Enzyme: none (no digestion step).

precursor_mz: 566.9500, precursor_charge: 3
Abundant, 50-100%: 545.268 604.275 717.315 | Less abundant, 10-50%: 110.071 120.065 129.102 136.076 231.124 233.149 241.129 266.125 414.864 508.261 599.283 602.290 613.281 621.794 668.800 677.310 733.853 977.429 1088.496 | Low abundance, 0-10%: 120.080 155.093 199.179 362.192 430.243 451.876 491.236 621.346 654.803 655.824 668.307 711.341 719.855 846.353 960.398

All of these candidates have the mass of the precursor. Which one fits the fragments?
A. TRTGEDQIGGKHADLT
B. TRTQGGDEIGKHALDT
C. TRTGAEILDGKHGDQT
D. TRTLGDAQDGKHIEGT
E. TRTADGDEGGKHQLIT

TRTADGDEGGKHQLIT, candidate E.

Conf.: confident, 99%
Marked peaks: 120.065 -> y1 +T, 233.149 -> y2 +I, 430.243 -> b4, 545.268 -> b5 +D, 602.290 -> b6 +G, 717.315 -> b7 +D, 846.353 -> b8 +E, 960.398 -> b10 +GG, 1088.496 -> b11 +K, 613.281 -> b12(2+) +H, 677.310 -> b13(2+) +Q, 733.853 -> b14(2+) +L, 241.129 -> b2-NH3, 604.275 -> b12-H2O(2+), 668.307 -> b13-H2O(2+), 668.800 -> b13-NH3(2+), 266.125 -> int(HQ), 110.071 -> imm. H